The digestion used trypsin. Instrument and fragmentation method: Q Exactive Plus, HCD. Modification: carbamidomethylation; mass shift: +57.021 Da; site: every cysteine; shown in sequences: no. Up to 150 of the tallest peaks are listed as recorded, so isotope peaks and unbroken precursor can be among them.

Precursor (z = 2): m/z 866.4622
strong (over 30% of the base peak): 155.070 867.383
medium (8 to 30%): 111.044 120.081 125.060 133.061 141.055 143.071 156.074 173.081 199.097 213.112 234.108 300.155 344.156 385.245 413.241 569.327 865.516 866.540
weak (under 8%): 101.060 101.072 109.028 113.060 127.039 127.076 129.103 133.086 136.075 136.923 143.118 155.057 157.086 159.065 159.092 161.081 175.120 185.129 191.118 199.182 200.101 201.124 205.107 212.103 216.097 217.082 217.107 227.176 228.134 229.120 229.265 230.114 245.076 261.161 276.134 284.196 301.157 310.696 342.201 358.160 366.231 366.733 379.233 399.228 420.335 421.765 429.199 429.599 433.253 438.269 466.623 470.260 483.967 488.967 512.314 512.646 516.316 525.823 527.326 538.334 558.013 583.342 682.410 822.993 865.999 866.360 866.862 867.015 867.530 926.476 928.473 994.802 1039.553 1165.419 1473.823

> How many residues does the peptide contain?
Residue count: 16.

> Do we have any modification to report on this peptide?
No, there is none to report.

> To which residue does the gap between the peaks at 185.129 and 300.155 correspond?
Gap of 115.026 observed, consistent with residue mass 115.027 for aspartate (D).

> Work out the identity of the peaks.
133.061 = y1+ +N, 234.108 = y2+ +T, 185.129 = b2+ +IA, 300.155 = b3+ +D, 413.241 = b4+ +I, 583.342 = b6+ +IG, 682.410 = b7+ +V, 1039.553 = b10+ +IDE, 216.097 = y2-H2O+, 217.082 = y2-NH3+, 344.156 = y3-H2O+, 385.245 = a4+, 284.196 = int. IIG, 342.201 = int. DII, 358.160 = int. IDE, 429.199 = int. DEIA, 101.072 = imm. Q, 120.081 = imm. F, 301.157 = b3+ 13C

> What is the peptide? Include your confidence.
IADIIGVIDEIAFQTN
Chance of being right: 98%

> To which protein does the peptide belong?
Chemotaxis protein (A1507_10220, A0A177NJD9, Methylomonas koyamae), residues 574 to 589; the same sequence is also encoded elsewhere (other genes: 2).